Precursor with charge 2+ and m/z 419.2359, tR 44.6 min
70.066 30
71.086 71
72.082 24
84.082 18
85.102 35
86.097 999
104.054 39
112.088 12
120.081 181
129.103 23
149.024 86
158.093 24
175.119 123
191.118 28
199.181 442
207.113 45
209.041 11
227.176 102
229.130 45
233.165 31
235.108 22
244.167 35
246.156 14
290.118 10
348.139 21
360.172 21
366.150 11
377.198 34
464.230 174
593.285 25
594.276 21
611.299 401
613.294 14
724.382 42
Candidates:
  LLFSMAR - 99%
Modified residues: none | Theoretical neutral mass: 836.4578 Da | Backbone bonds with an ion: 6 of 6 | Organism: Gibberella zeae | Order not shown by the fragments: none
Annotated peaks:
* 86.097 = Imm-L/I
* 104.054 = Imm-M
* 112.088 = Imm-R-NH3
* 120.081 = Imm-F
* 158.093 = y1-NH3
* 175.119 = y1
* 199.181 = a2
* 207.113 = FS-CO internal
* 227.176 = b2
* 229.130 = y2-NH3
* 235.108 = FS internal
* 246.156 = y2
* 290.118 = SMA internal
* 348.139 = FSM-H2O internal
* 360.172 = y3-NH3
* 366.150 = FSM internal
* 377.198 = y3
* 464.230 = y4
* 593.285 = y5-H2O
* 594.276 = y5-NH3
* 611.299 = y5
* 724.382 = y6

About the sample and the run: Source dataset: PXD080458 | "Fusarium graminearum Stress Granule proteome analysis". The sample under study is from Fusarium graminearum. The study characterises heat shock-induced stress granule-like structures in the wheat pathogen Fusarium graminearum, using purification followed by RNA-seq and proteomics. Proteins in the stress granule-enriched fraction were compared with whole-cell lysate under heat shock to find putative stress granule components, such as the mRNA export factor FgYra1. Conditions of this sample: extract: stress granule-enriched fraction. Proteins were proteolysed with trypsin. Instrument of acquisition: Q Exactive.